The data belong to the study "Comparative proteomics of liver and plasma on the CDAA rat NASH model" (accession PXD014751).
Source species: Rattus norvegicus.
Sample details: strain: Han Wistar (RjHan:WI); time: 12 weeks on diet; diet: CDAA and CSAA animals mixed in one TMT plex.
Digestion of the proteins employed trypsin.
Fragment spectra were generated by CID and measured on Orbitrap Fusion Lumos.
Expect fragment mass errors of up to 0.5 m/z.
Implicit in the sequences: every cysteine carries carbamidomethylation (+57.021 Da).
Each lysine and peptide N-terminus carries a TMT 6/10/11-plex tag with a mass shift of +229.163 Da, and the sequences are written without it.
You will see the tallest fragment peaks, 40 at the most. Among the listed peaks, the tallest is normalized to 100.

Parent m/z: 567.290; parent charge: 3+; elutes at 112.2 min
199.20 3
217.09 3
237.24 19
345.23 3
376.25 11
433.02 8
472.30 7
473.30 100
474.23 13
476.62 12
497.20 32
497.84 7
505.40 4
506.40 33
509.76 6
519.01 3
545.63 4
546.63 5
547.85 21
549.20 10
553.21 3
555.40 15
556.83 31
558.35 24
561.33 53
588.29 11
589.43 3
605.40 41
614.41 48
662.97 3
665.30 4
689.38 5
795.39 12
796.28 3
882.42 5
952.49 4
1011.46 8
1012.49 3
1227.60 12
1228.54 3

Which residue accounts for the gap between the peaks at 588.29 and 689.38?
Subtraction gives 101.09, which matches the residue mass of threonine (T) (101.05).

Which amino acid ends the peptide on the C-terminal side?
K, lysine.

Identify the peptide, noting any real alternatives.
LYCESETDPK
How sure: firm
Next best: none close

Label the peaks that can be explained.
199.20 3 unknown
217.09 3 unknown
237.24 19 y(2)++
345.23 3 y(4)++
376.25 11 y(1)
433.02 8 unknown
472.30 7 unknown
473.30 100 y(2)
474.23 13 y(2) isotope
476.62 12 unknown
497.20 32 b(6)-H2O++
497.84 7 unknown
505.40 4 unknown
506.40 33 b(6)++ or b(2)
509.76 6 unknown
519.01 3 unknown
545.63 4 unknown
546.63 5 unknown
547.85 21 b(7)-H2O++
549.20 10 unknown
553.21 3 unknown
555.40 15 unknown
556.83 31 b(7)++
558.35 24 unknown
561.33 53 parent-H2O+++
588.29 11 y(3)
589.43 3 y(3) isotope
605.40 41 b(8)-H2O++
614.41 48 b(8)++
662.97 3 b(9)++
665.30 4 unknown
689.38 5 y(4)
795.39 12 b(4)
796.28 3 b(4) isotope
882.42 5 b(5)
952.49 4 unknown
1011.46 8 b(6)
1012.49 3 b(6) isotope
1227.60 12 b(8)
1228.54 3 b(8) isotope

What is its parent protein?
Isoleucine--tRNA ligase, mitochondrial (Iars2, A0A0G2K261), residues 806 to 815.

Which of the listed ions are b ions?
b4, b5, b6, b7, b8 and b9.

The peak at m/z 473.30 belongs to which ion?
The identity of the m/z 473.30 peak is y(2): the last 2 residues (PK), charge 1+.